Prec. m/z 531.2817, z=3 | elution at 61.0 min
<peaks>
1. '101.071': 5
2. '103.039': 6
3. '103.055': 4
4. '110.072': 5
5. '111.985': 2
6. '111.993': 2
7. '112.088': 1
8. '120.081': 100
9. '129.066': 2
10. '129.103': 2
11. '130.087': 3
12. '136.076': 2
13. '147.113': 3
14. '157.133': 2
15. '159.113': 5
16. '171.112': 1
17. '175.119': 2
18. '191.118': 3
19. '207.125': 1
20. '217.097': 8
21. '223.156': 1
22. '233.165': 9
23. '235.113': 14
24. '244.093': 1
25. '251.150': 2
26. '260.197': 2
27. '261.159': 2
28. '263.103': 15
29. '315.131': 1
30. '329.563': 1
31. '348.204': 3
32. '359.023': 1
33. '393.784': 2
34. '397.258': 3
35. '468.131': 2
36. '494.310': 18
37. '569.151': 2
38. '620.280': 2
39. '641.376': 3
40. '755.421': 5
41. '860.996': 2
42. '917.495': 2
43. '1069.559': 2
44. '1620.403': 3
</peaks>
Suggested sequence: FDFLGASVNFPHIK - 0.99
Mods: none
Intensity explained: 72%
Cleavages seen: 7 of 13
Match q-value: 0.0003
Protein: DUF5723 domain-containing protein (TPE_1097, S5ZZC8)
Location: 93-106
Residues the ladder does not order: F1-D2, F3-V8
Ion assignments: 101.071 int. GA-CO | 110.072 immonium H | 120.081 immonium F | 129.066 int. GA | 129.103 y1-H2O | 130.087 y1-NH3 | 147.113 y1 | 171.112 int. LG | 223.156 int. HI-CO | 233.165 int. FL-CO | 251.150 int. HI | 260.197 y2 | 261.159 int. FL | 263.103 b2 | 348.204 int. PHI | 397.258 y3 | 494.310 y4 | 641.376 y5 | 755.421 y6

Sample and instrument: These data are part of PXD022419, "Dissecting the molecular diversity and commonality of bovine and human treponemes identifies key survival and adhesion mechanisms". Conditions of this sample: organism: Treponema pedis; material: cell pellet. Proteolysis: trypsin. Instrument of acquisition: Q Exactive.